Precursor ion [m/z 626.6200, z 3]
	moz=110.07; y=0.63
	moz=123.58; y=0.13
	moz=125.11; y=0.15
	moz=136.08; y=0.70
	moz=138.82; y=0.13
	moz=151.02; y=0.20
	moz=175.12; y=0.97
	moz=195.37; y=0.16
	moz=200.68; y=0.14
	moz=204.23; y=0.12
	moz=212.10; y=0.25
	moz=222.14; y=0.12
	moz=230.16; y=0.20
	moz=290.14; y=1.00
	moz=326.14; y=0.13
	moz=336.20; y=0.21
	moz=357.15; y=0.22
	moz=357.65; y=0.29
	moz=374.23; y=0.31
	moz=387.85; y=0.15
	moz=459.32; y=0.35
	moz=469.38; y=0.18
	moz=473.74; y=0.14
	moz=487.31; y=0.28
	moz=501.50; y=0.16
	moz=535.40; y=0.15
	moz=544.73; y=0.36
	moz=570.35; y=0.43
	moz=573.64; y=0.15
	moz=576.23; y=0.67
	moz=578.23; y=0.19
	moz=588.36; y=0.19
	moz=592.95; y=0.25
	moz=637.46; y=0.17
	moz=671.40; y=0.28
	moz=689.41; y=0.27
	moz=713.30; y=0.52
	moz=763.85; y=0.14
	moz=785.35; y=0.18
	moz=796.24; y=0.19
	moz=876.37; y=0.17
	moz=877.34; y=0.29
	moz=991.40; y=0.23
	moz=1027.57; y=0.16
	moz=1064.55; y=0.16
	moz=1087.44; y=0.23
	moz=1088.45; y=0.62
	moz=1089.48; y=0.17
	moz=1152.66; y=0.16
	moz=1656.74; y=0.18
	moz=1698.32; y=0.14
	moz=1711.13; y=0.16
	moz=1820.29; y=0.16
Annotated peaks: no ion series assigned
Candidate: no peptide assigned
Observed mass: 1876.838 Da

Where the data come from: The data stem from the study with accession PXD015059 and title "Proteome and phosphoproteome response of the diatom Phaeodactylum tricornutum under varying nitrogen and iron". Source organism: Phaeodactylum tricornutum. Sample details: material: cells; fraction: fraction 2. Instrument of acquisition: LTQ Orbitrap Velos.